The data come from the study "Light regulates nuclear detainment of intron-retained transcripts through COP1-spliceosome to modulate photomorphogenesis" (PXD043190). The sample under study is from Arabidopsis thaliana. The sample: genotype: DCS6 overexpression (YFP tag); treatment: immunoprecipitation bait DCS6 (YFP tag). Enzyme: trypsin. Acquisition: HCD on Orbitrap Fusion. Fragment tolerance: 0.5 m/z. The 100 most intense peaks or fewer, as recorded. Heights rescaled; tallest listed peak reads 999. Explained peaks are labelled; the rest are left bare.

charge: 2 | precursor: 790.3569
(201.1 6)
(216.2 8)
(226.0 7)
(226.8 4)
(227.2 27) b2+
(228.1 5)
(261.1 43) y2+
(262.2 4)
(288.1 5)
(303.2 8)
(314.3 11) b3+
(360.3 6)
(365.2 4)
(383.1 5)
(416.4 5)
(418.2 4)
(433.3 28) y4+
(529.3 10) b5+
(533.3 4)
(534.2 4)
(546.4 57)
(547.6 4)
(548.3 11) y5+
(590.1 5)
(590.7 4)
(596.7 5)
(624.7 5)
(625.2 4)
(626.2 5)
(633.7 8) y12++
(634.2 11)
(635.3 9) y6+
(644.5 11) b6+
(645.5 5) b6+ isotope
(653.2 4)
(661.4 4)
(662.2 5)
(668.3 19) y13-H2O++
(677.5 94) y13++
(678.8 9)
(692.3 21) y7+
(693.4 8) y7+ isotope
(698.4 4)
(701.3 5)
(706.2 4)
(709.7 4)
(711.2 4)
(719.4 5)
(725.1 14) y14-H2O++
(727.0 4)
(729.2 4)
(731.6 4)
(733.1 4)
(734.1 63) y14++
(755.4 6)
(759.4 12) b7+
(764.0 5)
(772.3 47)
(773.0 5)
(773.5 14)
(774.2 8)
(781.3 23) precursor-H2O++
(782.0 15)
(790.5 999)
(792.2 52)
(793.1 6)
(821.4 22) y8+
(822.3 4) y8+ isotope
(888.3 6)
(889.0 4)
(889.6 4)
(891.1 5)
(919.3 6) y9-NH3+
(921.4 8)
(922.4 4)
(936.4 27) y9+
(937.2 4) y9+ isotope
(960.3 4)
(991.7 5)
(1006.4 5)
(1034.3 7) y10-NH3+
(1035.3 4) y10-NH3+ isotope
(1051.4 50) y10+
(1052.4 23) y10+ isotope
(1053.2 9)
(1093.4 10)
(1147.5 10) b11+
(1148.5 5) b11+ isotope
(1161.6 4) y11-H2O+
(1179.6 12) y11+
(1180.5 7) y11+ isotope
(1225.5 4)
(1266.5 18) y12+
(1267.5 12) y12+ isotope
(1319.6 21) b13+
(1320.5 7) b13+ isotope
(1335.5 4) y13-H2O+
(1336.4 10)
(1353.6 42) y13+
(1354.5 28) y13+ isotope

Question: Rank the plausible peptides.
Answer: ILSSKDDEGSDGDNK (prob. 0.99)